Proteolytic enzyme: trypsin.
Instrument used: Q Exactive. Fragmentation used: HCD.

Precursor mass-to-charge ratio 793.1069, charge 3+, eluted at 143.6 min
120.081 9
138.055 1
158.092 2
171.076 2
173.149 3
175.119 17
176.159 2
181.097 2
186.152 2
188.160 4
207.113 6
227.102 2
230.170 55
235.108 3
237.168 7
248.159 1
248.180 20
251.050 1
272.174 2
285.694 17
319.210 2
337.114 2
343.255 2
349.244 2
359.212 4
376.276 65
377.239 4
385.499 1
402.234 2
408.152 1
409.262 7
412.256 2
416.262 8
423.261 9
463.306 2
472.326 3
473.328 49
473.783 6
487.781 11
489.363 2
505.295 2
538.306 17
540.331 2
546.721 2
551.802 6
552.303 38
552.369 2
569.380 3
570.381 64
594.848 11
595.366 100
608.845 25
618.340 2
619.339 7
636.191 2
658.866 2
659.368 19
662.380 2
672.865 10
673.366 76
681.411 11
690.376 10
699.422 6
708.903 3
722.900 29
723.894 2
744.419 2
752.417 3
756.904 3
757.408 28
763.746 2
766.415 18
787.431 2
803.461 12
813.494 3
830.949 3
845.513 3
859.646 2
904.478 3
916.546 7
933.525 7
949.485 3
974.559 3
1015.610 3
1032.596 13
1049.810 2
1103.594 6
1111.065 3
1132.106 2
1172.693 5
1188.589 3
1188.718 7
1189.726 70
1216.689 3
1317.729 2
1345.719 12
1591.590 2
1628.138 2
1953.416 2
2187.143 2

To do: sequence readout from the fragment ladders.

Neutral precursor mass: 2376.299 Da, from m/z 793.1069 at charge 3+.

Series: y; read from: C-terminus; start: water plus a proton (19.018):
y1 376.276: +357.258 = K(+229.16)
y2 473.328: +97.052 = P
y3 570.381: +97.053 = P
y4 699.422: +129.041 = E
y6 933.525: +234.103 = a gap that could be A + Y, or F + S, or H + P
y7 1032.596: +99.071 = V
Beyond the last y ion, up to the whole peptide (MH+): 1344.71 = a gap that this step does not resolve

b ions in order from the N-terminus, measured from a proton (1.007):
b1 359.212: +358.205 = E with the terminal +229.16
b3 845.513: +486.301 = a gap that could be E + K(+229.16)
b4 974.559: +129.046 = E
b5 1103.594: +129.035 = E
b6 1216.689: +113.095 = L/I
b7 1345.719: +129.030 = E

What the steps support is (tmt)-E[486.301 Da]EELEV[234.103 Da]EPPK(tmt); they leave the rest open. Mass does not tell L from I, so L stands for either.

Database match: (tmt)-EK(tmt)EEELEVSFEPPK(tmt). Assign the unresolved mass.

K(tmt)E weighs 486.300, for the gap of 486.301.
SF weighs 234.100, for the gap of 234.103.
The peptide's calculated mass is 2376.303 Da.

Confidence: 99%
Fragment ions: 376.28 is y1, 473.33 is y2, 237.17 is y2^2+, 570.38 is y3, 285.69 is y3^2+, 699.42 is y4, 933.53 is y6, 1032.60 is y7, 359.21 is b1, 845.51 is b3, 423.26 is b3^2+, 974.56 is b4, 487.78 is b4^2+, 1103.59 is b5, 552.30 is b5^2+, 1216.69 is b6, 608.85 is b6^2+, 1345.72 is b7, 673.37 is b7^2+, 722.90 is b8^2+, 766.42 is b9^2+, 904.48 is b11^2+, 552.37 is y3-H2O, 681.41 is y4-H2O, 757.41 is b9-H2O^2+, 830.95 is b10-H2O^2+, 1317.73 is a7, 787.43 is prec-NH3^3+, 207.11 is internal SF-CO, 227.10 is internal EP, 235.11 is internal SF, 120.08 is Imm-F, 230.17 is whole tag